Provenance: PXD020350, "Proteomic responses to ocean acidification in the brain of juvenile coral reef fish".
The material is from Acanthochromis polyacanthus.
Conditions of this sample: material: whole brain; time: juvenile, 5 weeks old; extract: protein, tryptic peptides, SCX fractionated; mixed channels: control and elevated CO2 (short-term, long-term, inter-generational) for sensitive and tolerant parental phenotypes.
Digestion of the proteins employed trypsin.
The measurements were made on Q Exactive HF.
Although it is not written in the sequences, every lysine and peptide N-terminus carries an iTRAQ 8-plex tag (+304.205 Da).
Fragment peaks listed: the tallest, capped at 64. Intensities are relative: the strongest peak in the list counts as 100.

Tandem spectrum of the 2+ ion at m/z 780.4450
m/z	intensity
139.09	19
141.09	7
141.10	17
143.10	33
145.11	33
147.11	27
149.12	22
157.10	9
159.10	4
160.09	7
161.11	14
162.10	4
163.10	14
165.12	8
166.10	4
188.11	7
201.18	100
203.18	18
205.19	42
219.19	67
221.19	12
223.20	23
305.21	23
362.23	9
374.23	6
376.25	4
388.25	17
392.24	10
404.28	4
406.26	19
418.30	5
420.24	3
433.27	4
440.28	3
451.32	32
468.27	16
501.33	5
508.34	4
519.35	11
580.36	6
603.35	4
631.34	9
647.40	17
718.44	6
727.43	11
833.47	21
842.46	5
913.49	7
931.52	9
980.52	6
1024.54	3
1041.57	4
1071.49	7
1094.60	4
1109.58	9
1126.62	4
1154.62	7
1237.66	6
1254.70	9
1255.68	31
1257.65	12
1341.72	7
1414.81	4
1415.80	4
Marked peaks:
| m/z | ion |
|---|---|
| 451.32 | y(1) |
| 580.36 | y(2) |
| 727.43 | y(3) |
| 842.46 | y(4) |
| 913.49 | y(5) |
| 1041.57 | y(6) |
| 1154.62 | y(7) |
| 406.26 | b(1) |
| 519.35 | b(2) |
| 647.40 | b(3) |
| 718.44 | b(4) |
| 833.47 | b(5) |
| 980.52 | b(6) |
| 1109.58 | b(7) |
| 1024.54 | y(6)-NH3 |
| 501.33 | b(2)-H2O |
| 305.21 | intact tag |
Proposed peptide: TLQADFEK, probability 99%
Molecular formula: C56[13C]14H114N16[15N]2O21
Calculated mass: 1558.8816 Da
Error: -4.0 ppm
Cleavages seen: 7 of 7
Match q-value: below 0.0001
Order taken from the database: none